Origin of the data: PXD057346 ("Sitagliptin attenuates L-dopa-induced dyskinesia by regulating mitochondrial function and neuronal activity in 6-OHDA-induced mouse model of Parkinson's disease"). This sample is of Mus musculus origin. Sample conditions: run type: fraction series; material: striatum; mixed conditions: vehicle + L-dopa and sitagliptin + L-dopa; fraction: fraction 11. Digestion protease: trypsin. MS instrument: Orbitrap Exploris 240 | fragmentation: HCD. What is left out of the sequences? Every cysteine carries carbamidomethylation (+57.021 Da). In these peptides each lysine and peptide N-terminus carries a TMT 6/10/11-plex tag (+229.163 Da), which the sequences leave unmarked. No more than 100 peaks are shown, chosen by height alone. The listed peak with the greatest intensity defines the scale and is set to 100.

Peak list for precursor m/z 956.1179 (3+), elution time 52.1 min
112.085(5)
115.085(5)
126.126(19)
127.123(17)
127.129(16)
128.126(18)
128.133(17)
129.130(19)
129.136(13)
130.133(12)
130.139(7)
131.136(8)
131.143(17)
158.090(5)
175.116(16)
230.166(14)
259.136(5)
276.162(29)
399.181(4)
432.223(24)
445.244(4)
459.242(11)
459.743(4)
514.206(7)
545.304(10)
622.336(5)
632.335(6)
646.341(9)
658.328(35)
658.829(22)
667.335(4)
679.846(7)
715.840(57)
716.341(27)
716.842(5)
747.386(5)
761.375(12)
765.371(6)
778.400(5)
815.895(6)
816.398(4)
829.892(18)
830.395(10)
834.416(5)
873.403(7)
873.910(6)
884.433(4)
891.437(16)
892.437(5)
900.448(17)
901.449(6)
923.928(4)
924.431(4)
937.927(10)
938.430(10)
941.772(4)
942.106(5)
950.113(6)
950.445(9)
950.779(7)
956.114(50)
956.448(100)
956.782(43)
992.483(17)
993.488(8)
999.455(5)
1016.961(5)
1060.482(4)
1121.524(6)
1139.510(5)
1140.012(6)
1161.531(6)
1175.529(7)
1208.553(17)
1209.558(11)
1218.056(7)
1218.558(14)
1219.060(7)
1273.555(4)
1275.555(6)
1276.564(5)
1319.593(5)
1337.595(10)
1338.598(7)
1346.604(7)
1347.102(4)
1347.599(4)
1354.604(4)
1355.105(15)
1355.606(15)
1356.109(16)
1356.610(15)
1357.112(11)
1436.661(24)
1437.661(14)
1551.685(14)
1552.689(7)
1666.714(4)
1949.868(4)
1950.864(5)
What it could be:
  SDISERPSVDDVESETGSTGALETR: 99%
Theoretical neutral mass: 2865.3679 Da; Mass error: -12.5 ppm; Residues the ladder does not order: S1-D2, P7-V9, A21-E23
Identified fragments: parent+++ iso1 (956.448) | b11++ (715.840) | parent+++ (956.114) | parent+++ iso2 (956.782) | b10++ (658.328) | y2 (276.162) | b11++ iso1 (716.341) | y14 (1436.661) | b2 (432.223) | b10++ iso1 (658.829) | reporter (129.130) | reporter (126.126) | b13++ (829.892) | reporter (128.126) | y12 (1208.553) | reporter (127.123) | reporter (131.143) | b6-NH3 (900.448) | y10 (992.483) | reporter (128.133) | y9 (891.437) | y1 (175.116) | reporter (127.129) | y15 (1551.685) | intact tag (230.166) | y14 iso1 (1437.661) | y23++ iso1 (1218.558) | reporter (129.136) | b5 (761.375) | reporter (130.133) | y12 iso1 (1209.558) | b6++ (459.242) | b13++ iso1 (830.395) | b3 (545.304) | b15++ (937.927) | b15++ iso1 (938.430) | y13 (1337.595) | parent-H2O+++ iso1 (950.445) | y6 (646.341) | reporter (131.136) | y10 iso1 (993.488) | int PSVDD (514.206) | y23++ iso2 (1219.060) | y23++ (1218.056) | y13 iso1 (1338.598) | b24++ (1346.604) | y15 iso1 (1552.689) | reporter (130.139) | parent-H2O+++ iso2 (950.779) | b14++ (873.403) | b20++ iso1 (1140.012) | parent-H2O+++ (950.113) | b4 (632.335) | b6-NH3 iso1 (901.449) | b14++ iso1 (873.910) | b12++ (765.371) | y11 (1121.524) | y19 iso1 (1950.864) | b20++ (1139.510) | y1-NH3 (158.090) | y7 (747.386) | immonium R-NH3 (112.085) | y8 (834.416) | y2-NH3 (259.136) | b17++ (1016.961) | y13-H2O (1319.593) | y9 iso1 (892.437) | b11++ iso2 (716.842) | int PSVD (399.181) | b24++ iso2 (1347.599) | b24++ iso1 (1347.102) | y16 (1666.714) | y19 (1949.868) | b18++ (1060.482) | b6++ iso1 (459.743)